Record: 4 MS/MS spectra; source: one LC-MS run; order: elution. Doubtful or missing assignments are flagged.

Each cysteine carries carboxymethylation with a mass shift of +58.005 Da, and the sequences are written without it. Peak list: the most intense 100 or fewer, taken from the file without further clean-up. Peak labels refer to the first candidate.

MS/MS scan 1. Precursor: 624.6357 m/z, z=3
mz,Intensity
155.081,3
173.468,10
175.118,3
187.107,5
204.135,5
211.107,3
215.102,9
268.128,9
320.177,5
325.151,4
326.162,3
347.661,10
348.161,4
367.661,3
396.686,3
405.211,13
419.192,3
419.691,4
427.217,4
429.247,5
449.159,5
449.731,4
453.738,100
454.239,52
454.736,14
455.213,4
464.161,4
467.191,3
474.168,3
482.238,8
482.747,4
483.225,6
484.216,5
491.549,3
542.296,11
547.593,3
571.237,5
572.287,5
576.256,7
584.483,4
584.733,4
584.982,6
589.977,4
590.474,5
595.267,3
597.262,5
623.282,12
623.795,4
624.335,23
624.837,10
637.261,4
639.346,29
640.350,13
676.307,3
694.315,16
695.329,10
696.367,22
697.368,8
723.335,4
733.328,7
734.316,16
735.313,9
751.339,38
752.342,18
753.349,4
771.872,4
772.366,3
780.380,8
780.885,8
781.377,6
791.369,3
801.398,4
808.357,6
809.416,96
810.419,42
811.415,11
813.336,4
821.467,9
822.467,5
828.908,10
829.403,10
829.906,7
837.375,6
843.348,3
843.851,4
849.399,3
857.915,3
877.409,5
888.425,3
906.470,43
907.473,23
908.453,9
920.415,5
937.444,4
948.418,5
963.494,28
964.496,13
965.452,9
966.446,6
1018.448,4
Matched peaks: 453.738 y10++, 809.416 y9+, 454.239 y10++ isotope, 906.470 y10+, 810.419 y9+ isotope, 639.346 y7+, 963.494 y11+, 907.473 y10+ isotope, 696.367 y8+, 405.211 y9++, 964.496 y11+ isotope, 640.350 y7+ isotope, 542.296 y6+, 811.415 y9+ 2nd isotope, 268.128 internal-GPP(ox), 697.368 y8+ isotope, 948.418 b11-H2O+, 320.177 y7++, 187.107 y2-NH3+, 204.135 y2+, 325.151 internal-GPP(ox)G, 849.399 y19-H2O++, 155.081 internal-GP, 211.107 internal-PP(ox)
Potential peptides:
* VGPP(ox)GSNGNP(ox)GPP(ox)GPPGPSGK (0.35)

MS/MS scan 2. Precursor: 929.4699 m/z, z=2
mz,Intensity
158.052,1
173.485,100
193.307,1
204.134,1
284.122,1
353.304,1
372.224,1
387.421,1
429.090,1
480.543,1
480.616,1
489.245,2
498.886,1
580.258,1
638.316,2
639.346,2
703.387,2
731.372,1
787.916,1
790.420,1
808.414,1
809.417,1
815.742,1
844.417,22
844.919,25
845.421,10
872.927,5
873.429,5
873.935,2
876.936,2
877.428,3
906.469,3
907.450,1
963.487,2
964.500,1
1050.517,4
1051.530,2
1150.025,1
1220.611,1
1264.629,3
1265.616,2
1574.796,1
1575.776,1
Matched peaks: 844.919 y19++ isotope, 844.417 y19++, 845.421 y19++ 2nd isotope, 873.429 y20++ isotope, 872.927 y20++, 1050.517 y12+, 906.469 y10+, 639.346 y7+, 963.487 y11+, 873.935 y20++ 2nd isotope, 638.316 b7+, 1220.611 y14+, 731.372 y17++, 372.224 y4+, 809.417 y9+, 808.414 b9+, 1574.796 y18+, 790.420 b9-H2O+, 204.134 y2+, 284.122 internal-GP(ox)P(ox)
Potential peptides:
* IGP(ox)P(ox)GPSGISGPP(ox)GPP(ox)GPAGK (0.65)

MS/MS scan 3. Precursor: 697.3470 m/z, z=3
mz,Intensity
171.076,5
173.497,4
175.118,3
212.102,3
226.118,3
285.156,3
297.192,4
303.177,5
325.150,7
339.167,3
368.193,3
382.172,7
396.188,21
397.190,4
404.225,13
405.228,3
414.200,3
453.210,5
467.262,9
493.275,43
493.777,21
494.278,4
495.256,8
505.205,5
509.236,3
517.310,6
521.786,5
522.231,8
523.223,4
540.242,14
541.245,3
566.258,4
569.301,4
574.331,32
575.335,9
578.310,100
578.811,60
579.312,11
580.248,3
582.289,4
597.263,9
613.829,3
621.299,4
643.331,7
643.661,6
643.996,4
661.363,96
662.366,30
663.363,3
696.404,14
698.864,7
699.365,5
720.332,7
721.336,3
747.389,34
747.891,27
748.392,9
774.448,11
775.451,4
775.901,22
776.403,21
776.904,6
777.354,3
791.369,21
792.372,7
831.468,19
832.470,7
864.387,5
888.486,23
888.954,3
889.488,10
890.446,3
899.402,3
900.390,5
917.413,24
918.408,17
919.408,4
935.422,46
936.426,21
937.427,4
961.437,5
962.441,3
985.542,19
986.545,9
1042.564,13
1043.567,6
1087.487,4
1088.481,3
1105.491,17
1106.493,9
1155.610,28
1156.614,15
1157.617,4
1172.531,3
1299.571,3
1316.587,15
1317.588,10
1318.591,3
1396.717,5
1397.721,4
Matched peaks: 578.310 y13++, 661.363 y7+, 578.811 y13++ isotope, 935.422 b11+, 493.275 y11++, 747.389 y17++, 574.331 y6+, 662.366 y7+ isotope, 1155.610 y13+, 747.891 y17++ isotope, 917.413 b11-H2O+, 888.486 y10+, 775.901 y18++, 396.188 internal-P(ox)GPQ, 493.777 y11++ isotope, 936.426 b11+ isotope, 776.403 y18++ isotope, 985.542 y11+, 831.468 y9+, 1105.491 b13+, 1156.614 y13+ isotope, 1316.587 b16+, 540.242 b6+, 404.225 y4+, 1042.564 y12+, 579.312 y13++ 2nd isotope, 774.448 y8+, 889.488 y10+ isotope, 1317.588 b16+ isotope, 597.263 b7+, 986.545 y11+ isotope, 575.335 y6+ isotope, 1106.493 b13+ isotope, 748.392 y17++ 2nd isotope, 522.231 b6-H2O+, 495.256 internal-P(ox)GPGGI, 382.172 internal-P(ox)GPGG, 832.470 y9+ isotope, 325.150 internal-GPP(ox)G, 1043.567 y12+ isotope, 776.904 y18++ 2nd isotope, 517.310 y5+, 303.177 y3+, 453.210 internal-P(ox)GPQG, 171.076 internal-P(ox)G, 1396.717 y16+, 864.387 b10+, 521.786 y12++, 775.451 y8+ isotope, 397.190 internal-P(ox)GPQ isotope, 937.427 b11+ 2nd isotope, 1087.487 b13-H2O+, 494.278 y11++ 2nd isotope, 569.301 y13-H2O++, 1157.617 y13+ 2nd isotope, 1397.721 y16+ isotope, 613.829 y14++, 226.118 internal-PQ, 212.102 internal-GPG, 1088.481 b13-H2O+ isotope, 1299.571 b16-NH3+, 541.245 b6+ isotope, 339.167 internal-PP(ox)GA, 175.118 y1+, 1318.591 b16+ 2nd isotope, 405.228 y4+ isotope, 509.236 internal-PP(ox)GAP(ox)G
Potential peptides:
* GSP(ox)GPQGPP(ox)GAP(ox)GPGGISGITGAR (0.70)

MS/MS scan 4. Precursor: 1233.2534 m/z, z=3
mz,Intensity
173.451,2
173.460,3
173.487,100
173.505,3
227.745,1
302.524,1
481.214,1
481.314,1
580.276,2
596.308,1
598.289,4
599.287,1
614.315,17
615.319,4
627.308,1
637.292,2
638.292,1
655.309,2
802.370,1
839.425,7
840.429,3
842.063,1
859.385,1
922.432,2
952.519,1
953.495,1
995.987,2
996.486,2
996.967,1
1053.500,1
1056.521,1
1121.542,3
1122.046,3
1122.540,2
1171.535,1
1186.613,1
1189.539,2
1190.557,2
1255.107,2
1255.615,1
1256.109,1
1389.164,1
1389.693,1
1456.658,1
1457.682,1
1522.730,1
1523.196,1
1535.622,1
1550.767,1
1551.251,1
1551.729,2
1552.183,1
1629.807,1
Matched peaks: 614.315 y5+, 839.425 y7+, 615.319 y5+ isotope, 598.289 b7+, 840.429 y7+ isotope, 1122.046 y21++ isotope, 1121.542 y21++, 637.292 b8-H2O+, 1122.540 y21++ 2nd isotope, 996.486 y18++ isotope, 995.987 y18++, 922.432 b11+, 580.276 b7-H2O+, 655.309 b8+, 1189.539 b14+, 1255.107 y24++, 952.519 y8+, 599.287 b7+ isotope, 638.292 b8-H2O+ isotope, 1456.658 b17+, 1255.615 y24++ isotope, 1550.767 y31++, 1171.535 b14-H2O+, 596.308 y5-H2O+, 1256.109 y24++ 2nd isotope, 1186.613 y10+, 627.308 a8+, 481.214 b6-H2O+
Potential peptides:
* TGDAGPVGPP(ox)GP(ox)PGP(ox)PGPPGPPSGGFDFSFLPQP(ox)PQEK (0.10)
* TGDAGPVGP(ox)PGPP(ox)GP(ox)PGPPGPPSGGFDFSFLPQP(ox)PQEK (0.10)
* TGDAGPVGP(ox)PGP(ox)PGPP(ox)GPPGPPSGGFDFSFLPQP(ox)PQEK (0.10)
Localization is not certain.

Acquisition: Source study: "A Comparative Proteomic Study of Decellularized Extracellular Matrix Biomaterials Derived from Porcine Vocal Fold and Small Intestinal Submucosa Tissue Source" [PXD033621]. The sample was prepared from Sus scrofa. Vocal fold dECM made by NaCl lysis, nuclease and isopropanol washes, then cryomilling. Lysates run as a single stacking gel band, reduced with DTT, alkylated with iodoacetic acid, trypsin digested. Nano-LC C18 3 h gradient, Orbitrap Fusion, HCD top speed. Sample details: material: vocal fold; treatment: native (not decellularized). enzyme=trypsin. MS used: Orbitrap Fusion.